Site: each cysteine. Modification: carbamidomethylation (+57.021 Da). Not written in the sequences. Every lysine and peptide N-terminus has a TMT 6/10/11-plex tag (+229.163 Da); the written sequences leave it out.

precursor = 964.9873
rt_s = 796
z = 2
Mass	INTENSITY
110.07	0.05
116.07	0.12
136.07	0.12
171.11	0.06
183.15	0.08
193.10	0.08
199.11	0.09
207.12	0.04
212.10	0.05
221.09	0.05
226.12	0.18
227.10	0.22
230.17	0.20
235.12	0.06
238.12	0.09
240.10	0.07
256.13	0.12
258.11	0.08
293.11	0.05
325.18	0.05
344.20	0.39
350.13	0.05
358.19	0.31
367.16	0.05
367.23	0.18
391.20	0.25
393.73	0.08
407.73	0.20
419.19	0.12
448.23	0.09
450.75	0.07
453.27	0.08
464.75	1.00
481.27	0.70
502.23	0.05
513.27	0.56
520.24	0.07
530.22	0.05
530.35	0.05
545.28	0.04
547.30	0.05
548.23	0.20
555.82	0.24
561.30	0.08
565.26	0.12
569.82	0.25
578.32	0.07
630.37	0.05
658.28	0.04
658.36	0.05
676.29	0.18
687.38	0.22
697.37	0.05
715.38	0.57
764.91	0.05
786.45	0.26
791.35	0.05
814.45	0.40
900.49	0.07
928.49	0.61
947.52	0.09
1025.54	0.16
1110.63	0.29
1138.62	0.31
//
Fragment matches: y1 +P 116.07 | y7 791.35 | b1 +H 367.23 | b2 +N 481.27 | b3 +P 578.32 | b4 +H 715.38 | b5 +V 814.45 | b6 +N 928.49 | b7 +P 1025.54 | b7++ 513.27 | b8 +L 1138.62 | b8++ 569.82 | b11++ +PTG 697.37 | y2-H2O 226.12 | y2-NH3 227.10 | y6-H2O 676.29 | a2 453.27 | a4 687.38 | a5 786.45 | a6 900.49 | a8 1110.63 | int PT-CO 171.11 | int GY-CO 193.10 | int PT 199.11 | int PH-CO 207.12 | int NP 212.10 | int GY 221.09 | int PH 235.12 | int PTG-H2O 238.12 | int EQ-H2O 240.10 | int PTG 256.13 | int EQ 258.11 | int YE 293.11 | int NPL 325.18 | int GYE 350.13 | int PTGY 419.19 | int NPHV 448.23 | int PHVNP 545.28 | int PTGYE 548.23 | int PHVNPL 658.36 | immonium H 110.07 | immonium Y 136.07 | whole tag 230.17
Sequence: HNPHVNPLPTGYEQP
Probability: 0.99
Elemental formula: C84[13C]4H130N23[15N]O25
Mass error: -7.4 ppm
Termini: one end was not made by the enzyme
Residues whose order the peaks leave open: P9-G11, Y12-Q14

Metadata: The sample was digested using trypsin. Acquired with HCD fragmentation.